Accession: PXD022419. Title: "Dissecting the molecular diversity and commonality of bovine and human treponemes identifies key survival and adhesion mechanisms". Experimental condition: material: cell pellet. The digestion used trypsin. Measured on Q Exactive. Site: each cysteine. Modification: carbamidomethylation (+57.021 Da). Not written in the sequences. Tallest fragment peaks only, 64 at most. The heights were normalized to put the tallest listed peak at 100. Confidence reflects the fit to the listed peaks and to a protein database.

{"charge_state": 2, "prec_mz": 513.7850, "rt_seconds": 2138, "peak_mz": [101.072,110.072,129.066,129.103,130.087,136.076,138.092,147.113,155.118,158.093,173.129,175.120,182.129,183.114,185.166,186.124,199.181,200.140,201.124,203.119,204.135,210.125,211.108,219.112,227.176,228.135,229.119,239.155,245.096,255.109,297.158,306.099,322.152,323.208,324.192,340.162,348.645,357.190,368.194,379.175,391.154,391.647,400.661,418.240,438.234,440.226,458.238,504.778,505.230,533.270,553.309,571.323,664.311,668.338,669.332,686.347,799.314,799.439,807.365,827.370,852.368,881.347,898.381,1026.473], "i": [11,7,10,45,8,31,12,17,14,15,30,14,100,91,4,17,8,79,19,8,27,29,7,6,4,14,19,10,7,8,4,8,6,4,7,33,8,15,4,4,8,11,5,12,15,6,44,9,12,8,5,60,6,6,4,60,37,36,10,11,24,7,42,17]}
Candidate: QVLDLTH(ox)GK (fairly confident, 90%)
Modifications: oxidation on H7
Chemical formula: C44H75N13O15
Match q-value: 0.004
Neutral mass: 1025.555 Da
Stretches of unproven order: Q1-V2
What each peak is: 101.072: a(1) | 110.072: Imm-H | 129.103: y(1)-H2O | 130.087: y(1)-NH3 | 147.113: y(1) | 186.124: y(2)-H2O | 200.140: a(2) | 201.124: int LD-CO | 204.135: y(2) | 210.125: b(2)-H2O | 211.108: b(2)-NH3 | 228.135: b(2) | 229.119: int LD | 255.109: int TH(ox) | 323.208: b(3)-H2O | 324.192: b(3)-NH3 | 340.162: y(3)-NH3 | 357.190: y(3) | 368.194: int LTH(ox) | 438.234: b(4)-H2O | 440.226: y(4)-H2O | 458.238: y(4) | 504.778: prec-H2O(2+) | 553.309: y(5)-H2O | 571.323: y(5) | 668.338: y(6)-H2O | 686.347: y(6) | 799.439: y(7)